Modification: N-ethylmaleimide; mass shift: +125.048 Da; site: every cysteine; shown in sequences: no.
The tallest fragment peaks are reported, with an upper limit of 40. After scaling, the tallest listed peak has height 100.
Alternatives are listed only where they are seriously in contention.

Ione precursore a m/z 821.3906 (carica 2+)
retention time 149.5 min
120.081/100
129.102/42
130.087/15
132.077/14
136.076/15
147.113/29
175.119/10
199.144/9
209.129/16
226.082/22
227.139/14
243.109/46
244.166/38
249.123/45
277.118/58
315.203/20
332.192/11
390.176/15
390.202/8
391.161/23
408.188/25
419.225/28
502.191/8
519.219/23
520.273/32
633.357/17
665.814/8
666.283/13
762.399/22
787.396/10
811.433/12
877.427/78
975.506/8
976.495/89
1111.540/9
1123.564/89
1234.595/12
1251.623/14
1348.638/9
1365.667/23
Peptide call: FENQFVN(deam)EITSGQK
Probability: 0.99
Share of listed intensity explained: 78%
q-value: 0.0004
Neutral mass: 1640.767 Da
Order taken from the database: F1-E2, G12-Q13
Explained peaks:
y1: 147.113
y3: 332.192
y4: 419.225
y5: 520.273
y6: 633.357
y7: 762.399
y8: 877.427
y9: 976.495
y10: 1123.564
y11: 1251.623
y12: 1365.667
b2: 277.118
b3: 391.161
b4: 519.219
b5: 666.283
y1-H2O: 129.102
y1-NH3: 130.087
y11-NH3: 1234.595
y12-NH3: 1348.638
b4-NH3: 502.191
a2: 249.123
internal NQ: 243.109
internal NQF: 390.176
imm. F: 120.081

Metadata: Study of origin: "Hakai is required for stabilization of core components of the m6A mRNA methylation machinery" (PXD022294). organism=Drosophila melanogaster. Conditions of this sample: strain: S2R+; material: cells; genotype: control knockdown (lacZ dsRNA). Proteins were cut into peptides with trypsin. Spectra were acquired by HCD fragmentation; the instrument was Q Exactive Plus.